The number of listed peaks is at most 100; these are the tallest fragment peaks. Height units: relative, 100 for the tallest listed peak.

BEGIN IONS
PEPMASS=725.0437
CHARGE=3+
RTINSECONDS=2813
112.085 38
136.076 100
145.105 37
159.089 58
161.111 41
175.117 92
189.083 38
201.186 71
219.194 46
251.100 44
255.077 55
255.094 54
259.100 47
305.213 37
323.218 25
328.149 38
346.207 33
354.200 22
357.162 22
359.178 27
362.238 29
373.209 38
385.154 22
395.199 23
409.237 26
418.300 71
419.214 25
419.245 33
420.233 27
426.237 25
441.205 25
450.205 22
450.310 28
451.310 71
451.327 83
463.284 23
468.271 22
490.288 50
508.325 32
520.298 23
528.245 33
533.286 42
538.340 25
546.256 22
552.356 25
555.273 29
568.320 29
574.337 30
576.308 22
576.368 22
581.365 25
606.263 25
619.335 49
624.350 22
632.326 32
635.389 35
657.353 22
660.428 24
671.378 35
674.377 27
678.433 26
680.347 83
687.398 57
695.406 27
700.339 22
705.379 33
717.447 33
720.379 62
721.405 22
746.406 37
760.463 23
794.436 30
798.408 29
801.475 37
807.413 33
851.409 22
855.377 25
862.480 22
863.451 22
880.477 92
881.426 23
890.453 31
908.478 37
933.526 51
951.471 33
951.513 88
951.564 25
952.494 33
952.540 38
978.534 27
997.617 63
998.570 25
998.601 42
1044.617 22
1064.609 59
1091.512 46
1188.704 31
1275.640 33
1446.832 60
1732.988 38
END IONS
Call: [iTRAQ8plex]-GQETSTNSIASIFAWTR
P(correct): 99%
Modifications: an iTRAQ 8-plex tag on the N-terminus
Calculated monoisotopic mass: 2172.1118 Da
Mass error: -1.2 ppm
Matched intensity: 26%
Measured neutral mass: 2172.109 Da
Assignments: imm W = 159.089, y1 = 175.117, cleaved tag = 305.213, b1 = 362.238, b2 = 490.288, y4 = 533.286, y10^2+ = 576.308, b3 = 619.335, y5 = 680.347, b4 = 720.379, b5 = 807.413, y7-NH3 = 863.451, y7 = 880.477, b6-H2O = 890.453, b6 = 908.478, y8 = 951.513, y9 = 1064.609, b8-H2O = 1091.512, b10-H2O = 1275.640

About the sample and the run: Species: Arachis hypogaea. Proteomic identification and quantitation of peanut shells under different treatment conditions. Samples were iTRAQ-labelled, pooled into two multiplexed sets, and each set was separated into high-pH reversed-phase fractions analysed by LC-MS/MS. The sample: run type: fraction series; material: shell; extract: high-pH reversed-phase peptide fraction; itraq channels: mixed treatment conditions. The protease used was trypsin. The mass spectrometer was TripleTOF 5600.